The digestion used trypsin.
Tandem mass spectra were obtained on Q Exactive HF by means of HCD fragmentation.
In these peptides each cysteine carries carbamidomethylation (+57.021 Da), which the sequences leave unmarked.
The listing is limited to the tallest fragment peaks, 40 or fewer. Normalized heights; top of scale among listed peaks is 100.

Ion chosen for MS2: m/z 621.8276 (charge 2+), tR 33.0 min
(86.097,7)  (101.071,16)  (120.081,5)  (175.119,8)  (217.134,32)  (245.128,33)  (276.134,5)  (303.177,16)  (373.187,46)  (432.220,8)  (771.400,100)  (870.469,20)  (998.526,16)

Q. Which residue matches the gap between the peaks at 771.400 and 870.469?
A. The match is valine (V): gap 99.069, residue mass 99.068.

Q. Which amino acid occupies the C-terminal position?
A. R = arginine.

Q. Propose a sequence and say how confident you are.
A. PFQVPIEEQR [99%]

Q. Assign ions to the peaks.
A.
ion	m/z
imm. L/I	86.097
imm. Q	101.071
imm. F	120.081
y1	175.119
a2	217.134
b2	245.128
internal-FQ	276.134
y2	303.177
b3	373.187
y3	432.220
y6	771.400
y7	870.469
y8	998.526

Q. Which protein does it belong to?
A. Transcription factor p65 (RELA, Q04206), residues 140 to 149.